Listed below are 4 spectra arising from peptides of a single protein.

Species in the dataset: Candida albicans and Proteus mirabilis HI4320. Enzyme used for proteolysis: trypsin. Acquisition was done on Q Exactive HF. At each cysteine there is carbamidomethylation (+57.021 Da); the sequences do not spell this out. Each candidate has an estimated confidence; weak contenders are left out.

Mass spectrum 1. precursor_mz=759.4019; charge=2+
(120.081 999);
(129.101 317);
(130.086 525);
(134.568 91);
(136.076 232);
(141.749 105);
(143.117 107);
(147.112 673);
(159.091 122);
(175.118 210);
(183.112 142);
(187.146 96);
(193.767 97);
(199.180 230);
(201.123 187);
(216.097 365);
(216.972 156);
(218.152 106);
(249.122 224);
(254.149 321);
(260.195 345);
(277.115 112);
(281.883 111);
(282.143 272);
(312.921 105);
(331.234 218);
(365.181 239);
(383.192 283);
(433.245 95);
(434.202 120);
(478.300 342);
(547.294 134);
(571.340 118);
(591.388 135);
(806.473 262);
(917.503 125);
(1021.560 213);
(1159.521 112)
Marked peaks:
y1 +K 147.112
y2 +I 260.195
y3 +A 331.234
y4 +F 478.300
y5 +L 591.388
y7 +NT 806.473
y9 +SQ 1021.560
b3 +(-17.03)-QAV 282.143
b4 +T 383.192
y1-H2O 129.101
y1-NH3 130.086
y8-NH3 917.503
b4-H2O 365.181
a3 254.149
internal VT-H2O 183.112
internal VT 201.123
internal TN 216.097
internal TLFA 433.245
imm. F 120.081
Call: (-17.03)-QAVTNSQNTLFAIK - confident

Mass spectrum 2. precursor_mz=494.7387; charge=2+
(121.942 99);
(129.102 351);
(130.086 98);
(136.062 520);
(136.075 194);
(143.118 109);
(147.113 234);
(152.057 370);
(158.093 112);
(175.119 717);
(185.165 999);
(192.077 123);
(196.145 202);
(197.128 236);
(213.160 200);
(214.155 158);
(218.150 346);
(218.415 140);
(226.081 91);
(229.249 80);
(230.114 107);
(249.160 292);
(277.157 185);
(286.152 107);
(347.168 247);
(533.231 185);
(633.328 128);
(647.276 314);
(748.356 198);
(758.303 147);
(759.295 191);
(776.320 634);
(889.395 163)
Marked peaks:
y1 +R 175.119
y3 +GD 347.168
y5 +GE 533.231
y6 +N 647.276
y7 +E 776.320
y8 +I 889.395
b2 +VI 213.160
y1-NH3 158.093
y7-H2O 758.303
y7-NH3 759.295
a2 185.165
Call: VIENGEGDR - confident

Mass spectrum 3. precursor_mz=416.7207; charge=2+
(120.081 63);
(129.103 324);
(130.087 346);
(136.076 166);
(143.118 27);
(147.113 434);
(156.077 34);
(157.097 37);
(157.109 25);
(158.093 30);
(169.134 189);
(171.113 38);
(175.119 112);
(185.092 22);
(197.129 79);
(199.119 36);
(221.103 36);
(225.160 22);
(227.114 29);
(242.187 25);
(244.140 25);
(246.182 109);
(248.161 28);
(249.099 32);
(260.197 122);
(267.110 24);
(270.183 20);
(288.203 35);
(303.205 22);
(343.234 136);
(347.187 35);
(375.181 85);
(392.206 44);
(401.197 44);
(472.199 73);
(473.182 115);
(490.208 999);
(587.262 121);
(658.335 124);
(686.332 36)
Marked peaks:
y1 +K 147.113
y2 +V 246.182
y3 +P 343.234
b2 +RS 244.140
b3 +M 375.181
b4 +D 490.208
b5 +P 587.262
b6 +V 686.332
y1-H2O 129.103
y1-NH3 130.087
b2-NH3 227.114
b4-H2O 472.199
b4-NH3 473.182
a3 347.187
a6 658.335
internal PV-CO 169.134
internal PV 197.129
Call: RSMDPVK - confident

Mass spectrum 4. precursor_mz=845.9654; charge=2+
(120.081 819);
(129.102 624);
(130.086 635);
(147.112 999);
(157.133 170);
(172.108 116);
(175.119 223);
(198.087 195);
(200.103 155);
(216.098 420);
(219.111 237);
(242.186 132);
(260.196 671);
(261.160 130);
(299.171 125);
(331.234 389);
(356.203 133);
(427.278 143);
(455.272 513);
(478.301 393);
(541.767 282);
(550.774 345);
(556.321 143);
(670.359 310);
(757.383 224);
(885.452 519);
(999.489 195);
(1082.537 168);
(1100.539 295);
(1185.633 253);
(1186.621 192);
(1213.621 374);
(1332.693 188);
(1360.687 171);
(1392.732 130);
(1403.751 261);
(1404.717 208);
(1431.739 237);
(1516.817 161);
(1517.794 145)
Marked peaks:
y1 +K 147.112
y2 +I 260.196
y3 +A 331.234
y4 +F 478.301
b3 +RQA 356.203
b4 +V 455.272
b5 +T 556.321
b6 +N 670.359
b7 +S 757.383
b8 +Q 885.452
b9 +N 999.489
b10 +T 1100.539
b10 2+ 550.774
b11 +L 1213.621
b12 +F 1360.687
b13 +A 1431.739
y1-H2O 129.102
y1-NH3 130.086
y2-H2O 242.186
y14-H2O 1516.817
y14-NH3 1517.794
b10-H2O 1082.537
b10-H2O 2+ 541.767
a4 427.278
a11 1185.633
a12 1332.693
internal QA-CO 172.108
internal TN-H2O 198.087
internal QA 200.103
internal TN 216.098
internal FA 219.111
internal LF 261.160
internal QAV 299.171
imm. F 120.081
Call: RQAVTNSQNTLFAIK - confident

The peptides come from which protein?
Chaperone protein DnaK (dnaK, B4F2V5, Proteus mirabilis).

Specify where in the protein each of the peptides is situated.
VIENGEGDR (26-34), RQAVTNSQNTLFAIK (56-70), QAVTNSQNTLFAIK (57-70), RSMDPVK (315-321).

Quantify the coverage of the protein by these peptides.
covered=31; length=641 residues; coverage=5%